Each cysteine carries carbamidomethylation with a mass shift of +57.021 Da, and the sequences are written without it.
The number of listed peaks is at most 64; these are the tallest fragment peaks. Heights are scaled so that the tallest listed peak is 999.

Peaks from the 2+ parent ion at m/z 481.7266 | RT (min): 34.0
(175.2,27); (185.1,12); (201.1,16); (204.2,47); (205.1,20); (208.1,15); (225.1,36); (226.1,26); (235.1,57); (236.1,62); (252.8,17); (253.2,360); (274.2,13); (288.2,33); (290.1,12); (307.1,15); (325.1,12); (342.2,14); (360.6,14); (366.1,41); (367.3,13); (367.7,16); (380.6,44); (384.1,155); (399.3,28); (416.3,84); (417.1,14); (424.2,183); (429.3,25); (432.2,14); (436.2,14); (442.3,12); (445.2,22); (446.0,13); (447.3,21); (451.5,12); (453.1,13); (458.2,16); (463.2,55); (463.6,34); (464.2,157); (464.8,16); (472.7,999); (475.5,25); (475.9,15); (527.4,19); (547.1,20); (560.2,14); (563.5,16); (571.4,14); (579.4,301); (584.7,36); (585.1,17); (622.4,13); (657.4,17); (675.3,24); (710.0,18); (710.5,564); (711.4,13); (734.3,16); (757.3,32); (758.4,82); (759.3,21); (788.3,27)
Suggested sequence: DHMYQLR (99%)
Formula: C41H63N13O12S
Calculated mass: 961.4440 Da
Intensity explained: 73%
Backbone bonds with an ion: 6 of 6
Protein match: ENTH domain-containing protein (AB1Y20_006029, A0AB34J237)
Residues: 151-157
Taxon: Prymnesium parvum
Precursor neutral mass: 961.439 Da
Order taken from the database: none
Annotation:
y1 175.2
y2 288.2
y3 416.3
y4 579.4
y5 710.5
y6(2+) 424.2
b2 253.2
b3 384.1
b5 675.3
b6 788.3
y3-17 399.3
b2-18 235.1
b2-17 236.1
b3-18 366.1
a2 225.1
precursor-18(2+) 472.7
b3-18 13C 367.3
y5 13C 711.4

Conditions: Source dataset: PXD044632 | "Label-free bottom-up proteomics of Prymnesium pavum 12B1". Derived from Prymnesium parvum. Experimental condition: strain: 12B1; material: lyophilized cell pellet; extract: tryptic peptides (urea/SDS lysate). The proteins underwent trypsin digestion. Measured on Orbitrap Fusion (CID). Fragment masses are of low resolution, good to about 0.5 m/z.